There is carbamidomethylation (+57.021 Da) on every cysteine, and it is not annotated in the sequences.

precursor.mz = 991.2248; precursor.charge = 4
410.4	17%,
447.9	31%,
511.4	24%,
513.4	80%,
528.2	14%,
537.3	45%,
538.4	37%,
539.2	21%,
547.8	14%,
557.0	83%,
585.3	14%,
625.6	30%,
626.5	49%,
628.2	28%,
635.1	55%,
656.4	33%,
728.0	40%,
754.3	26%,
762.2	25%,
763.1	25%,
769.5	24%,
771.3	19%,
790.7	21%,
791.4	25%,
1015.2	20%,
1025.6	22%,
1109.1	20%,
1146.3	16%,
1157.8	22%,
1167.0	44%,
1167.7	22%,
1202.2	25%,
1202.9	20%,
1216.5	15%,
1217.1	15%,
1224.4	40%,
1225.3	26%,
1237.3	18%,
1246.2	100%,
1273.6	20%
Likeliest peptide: LPSNVDQSALSCSLSADGMLTFSGPK[+43.0058]VQSGLDAGHSER
Probability: 35%
Measured neutral mass: 3960.870 Da
Explained peaks: 511.4 [b5], 528.2 [y4], 585.3 [y5], 626.5 [b6], 656.4 [y6], 754.3 [b7 or y7-NH3], 771.3 [y7], 1015.2 [y19²⁺ or b20-H2O²⁺], 1025.6 [b10], 1109.1 [y21²⁺], 1157.8 [y22-H2O²⁺], 1167.0 [y22²⁺], 1202.2 [y23²⁺]

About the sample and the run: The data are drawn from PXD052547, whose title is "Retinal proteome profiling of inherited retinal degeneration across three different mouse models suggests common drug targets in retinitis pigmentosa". Origin (species): Mus musculus. The sample: material: retina; genotype: RhoP23H/WT heterozygous; health: retinitis pigmentosa model (autosomal dominant). The protease here was trypsin. Measured on Orbitrap Fusion Lumos (HCD). Fragments were measured at unit resolution, so match them within 0.5 m/z.